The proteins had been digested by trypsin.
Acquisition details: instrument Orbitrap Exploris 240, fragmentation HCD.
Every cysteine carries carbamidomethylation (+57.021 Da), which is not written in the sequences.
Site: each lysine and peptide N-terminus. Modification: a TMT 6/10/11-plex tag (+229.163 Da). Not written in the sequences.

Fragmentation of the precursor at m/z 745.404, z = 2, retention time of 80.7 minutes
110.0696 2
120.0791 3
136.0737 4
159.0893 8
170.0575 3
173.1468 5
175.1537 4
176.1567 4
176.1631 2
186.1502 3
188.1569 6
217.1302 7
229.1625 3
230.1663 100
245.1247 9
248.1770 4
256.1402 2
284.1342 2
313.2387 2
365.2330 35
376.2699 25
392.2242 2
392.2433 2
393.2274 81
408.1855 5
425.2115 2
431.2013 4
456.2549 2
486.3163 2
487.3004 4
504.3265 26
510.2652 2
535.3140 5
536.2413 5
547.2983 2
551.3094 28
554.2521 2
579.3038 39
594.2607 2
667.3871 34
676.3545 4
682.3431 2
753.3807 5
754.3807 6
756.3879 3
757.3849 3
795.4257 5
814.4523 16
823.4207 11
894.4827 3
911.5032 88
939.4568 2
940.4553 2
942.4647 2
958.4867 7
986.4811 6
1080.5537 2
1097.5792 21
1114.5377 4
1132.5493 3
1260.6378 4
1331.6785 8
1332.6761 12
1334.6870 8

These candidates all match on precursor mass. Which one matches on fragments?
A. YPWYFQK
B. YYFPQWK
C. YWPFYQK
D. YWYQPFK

Choice C (YWPFYQK). Matched b and y ions: 8 for A, 4 for B, 13 for C and 7 for D.

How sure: 0.99
Ions assigned: y1+ 376.2699; y2+ 504.3265; y3+ 667.3871; y4+ 814.4523; y5+ 911.5032; y5++ 456.2549; y6+ 1097.5792; b1+ 393.2274; b2+ 579.3038; b3+ 676.3545; b4+ 823.4207; b5+ 986.4811; b6+ 1114.5377; y2-H2O+ 486.3163; y2-NH3+ 487.3004; y5-NH3+ 894.4827; y6-NH3+ 1080.5537; a1+ 365.2330; a2+ 551.3094; a4+ 795.4257; a5+ 958.4867; internal PF-CO 217.1302; internal PF 245.1247; internal WP-CO 256.1402; internal WP 284.1342; internal PFY 408.1855; internal WPF 431.2013; internal PFYQ 536.2413; internal WPFY 594.2607; imm(F) 120.0791; imm(Y) 136.0737; imm(W) 159.0893; intact tag 230.1663